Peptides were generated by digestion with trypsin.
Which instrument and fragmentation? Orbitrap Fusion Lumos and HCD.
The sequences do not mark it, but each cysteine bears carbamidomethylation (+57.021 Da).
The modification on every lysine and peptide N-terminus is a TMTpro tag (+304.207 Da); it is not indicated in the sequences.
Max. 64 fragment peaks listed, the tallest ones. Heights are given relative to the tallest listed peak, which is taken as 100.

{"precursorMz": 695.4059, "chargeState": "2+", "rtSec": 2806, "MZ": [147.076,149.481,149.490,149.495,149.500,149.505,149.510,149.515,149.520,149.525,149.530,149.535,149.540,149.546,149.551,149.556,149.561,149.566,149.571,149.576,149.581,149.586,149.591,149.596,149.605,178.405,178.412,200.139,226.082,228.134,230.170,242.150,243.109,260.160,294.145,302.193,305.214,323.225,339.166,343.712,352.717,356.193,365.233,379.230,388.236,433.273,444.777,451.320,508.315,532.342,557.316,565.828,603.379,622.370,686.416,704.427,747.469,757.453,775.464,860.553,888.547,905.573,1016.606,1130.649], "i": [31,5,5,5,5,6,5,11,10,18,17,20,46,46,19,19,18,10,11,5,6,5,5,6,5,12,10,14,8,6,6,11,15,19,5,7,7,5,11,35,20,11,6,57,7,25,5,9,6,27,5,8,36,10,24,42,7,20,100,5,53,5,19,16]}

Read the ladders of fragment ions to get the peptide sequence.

The precursor at m/z 695.4059, charge 2+, has a neutral mass of 1388.797 Da.

Reading the b ions from the N-terminus, with a proton (1.007) as the start:
b1 433.273: +432.266 = Q with the terminal +304.21
b2 532.342: +99.069 = V
b3 603.379: +71.037 = A
b4 704.427: +101.048 = T
b5 775.464: +71.037 = A
b6 888.547: +113.083 = L/I
b7 1016.606: +128.059 = Q
b8 1130.649: +114.043 = N
Last b -> MH+ - H2O (whole peptide): 241.14 = a gap that may be L/I + Q (this step gives no order)

Combined: QVATALQN<241.14>. These steps give only the mass of each gap. Leu and Ile weigh the same, so both are written L.

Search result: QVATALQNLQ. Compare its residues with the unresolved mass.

Gap 241.14 -> LQ (241.143)
The peptide's calculated mass is 1388.795 Da.

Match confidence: firm
Fragment ions:
147.076	y(1)
242.150	y(2)-H2O
260.160	y(2)
305.214	intact tag
356.193	y(3)-H2O
433.273	b(1)
532.342	b(2)
603.379	b(3)
686.416	b(4)-H2O
704.427	b(4)
747.469	a(5)
757.453	b(5)-H2O
775.464	b(5)
860.553	a(6)
888.547	b(6)
1016.606	b(7)
1130.649	b(8)